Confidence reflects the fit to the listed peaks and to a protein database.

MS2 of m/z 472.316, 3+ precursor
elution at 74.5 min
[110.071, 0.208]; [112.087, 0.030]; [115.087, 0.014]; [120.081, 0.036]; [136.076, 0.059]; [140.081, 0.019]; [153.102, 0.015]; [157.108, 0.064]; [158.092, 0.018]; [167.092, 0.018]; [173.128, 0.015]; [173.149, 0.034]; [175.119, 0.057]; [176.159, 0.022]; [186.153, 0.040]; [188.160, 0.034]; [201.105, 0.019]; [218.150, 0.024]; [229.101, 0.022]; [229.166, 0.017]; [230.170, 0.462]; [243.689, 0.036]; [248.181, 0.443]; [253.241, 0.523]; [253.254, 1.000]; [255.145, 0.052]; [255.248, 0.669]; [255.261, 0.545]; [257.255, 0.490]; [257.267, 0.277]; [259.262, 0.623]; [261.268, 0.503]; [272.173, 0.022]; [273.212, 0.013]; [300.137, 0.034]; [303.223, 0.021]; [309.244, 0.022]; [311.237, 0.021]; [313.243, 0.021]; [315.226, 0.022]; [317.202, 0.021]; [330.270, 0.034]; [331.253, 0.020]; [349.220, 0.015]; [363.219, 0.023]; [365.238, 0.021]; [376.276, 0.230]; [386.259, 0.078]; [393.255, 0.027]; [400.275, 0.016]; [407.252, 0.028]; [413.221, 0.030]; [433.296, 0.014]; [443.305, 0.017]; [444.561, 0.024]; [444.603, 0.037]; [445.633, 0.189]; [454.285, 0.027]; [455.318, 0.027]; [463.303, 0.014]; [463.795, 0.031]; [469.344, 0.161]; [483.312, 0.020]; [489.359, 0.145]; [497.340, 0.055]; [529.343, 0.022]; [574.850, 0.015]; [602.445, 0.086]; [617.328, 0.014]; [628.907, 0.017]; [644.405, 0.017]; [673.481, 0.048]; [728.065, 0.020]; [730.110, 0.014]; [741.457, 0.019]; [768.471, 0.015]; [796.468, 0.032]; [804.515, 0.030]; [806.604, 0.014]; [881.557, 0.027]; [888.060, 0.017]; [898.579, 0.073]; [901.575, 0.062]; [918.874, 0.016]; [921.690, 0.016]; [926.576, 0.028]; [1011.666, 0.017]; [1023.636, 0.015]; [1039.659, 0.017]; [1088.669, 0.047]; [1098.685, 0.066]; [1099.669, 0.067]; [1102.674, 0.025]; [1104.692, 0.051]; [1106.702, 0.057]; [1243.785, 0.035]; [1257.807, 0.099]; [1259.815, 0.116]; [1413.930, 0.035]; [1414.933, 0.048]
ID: RK[TMT6plex]PMALIK[TMT6plex]
Estimated confidence: 90%
Modified residues: a TMT 6/10/11-plex tag on K2 and a TMT 6/10/11-plex tag on K8
Intensity explained: 15%
Source protein: 40S ribosomal protein S15 (MGAL_10B062415, A0A8B6H0Q4)
Location: 56-63
Observed mass: 1413.926 Da
Residues whose order the peaks leave open: R1-K2
Peak annotations:
Imm-R-NH3 112.087
intact tag 230.170
b4-NH3^2 363.219
y1 376.276
b5^2 407.252
b6^2 463.795
y2 489.359
b2-NH3 497.340
y3 602.445
y4 673.481
b5-NH3 796.468
y5 804.515
y6 901.575
b6 926.576
a7 1011.666
b7 1039.659
precursor 1414.933

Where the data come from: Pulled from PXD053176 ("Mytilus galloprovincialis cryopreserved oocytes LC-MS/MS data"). The sample was prepared from Mytilus galloprovincialis. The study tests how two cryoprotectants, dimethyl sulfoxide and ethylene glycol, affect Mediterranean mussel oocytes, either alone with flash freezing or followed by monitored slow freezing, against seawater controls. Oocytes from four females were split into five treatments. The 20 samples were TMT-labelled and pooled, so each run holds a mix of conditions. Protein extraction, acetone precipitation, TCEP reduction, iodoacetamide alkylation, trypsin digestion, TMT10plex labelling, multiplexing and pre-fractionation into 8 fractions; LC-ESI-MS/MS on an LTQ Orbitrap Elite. Sample conditions: material: oocytes; multiplexed conditions: seawater control, DMSO 1.5 M, ethylene glycol 1.5 M, each cryoprotectant with flash freezing or monitored slow freezing; fraction: 8. Digestion enzyme: trypsin. Which instrument? LTQ Orbitrap Elite.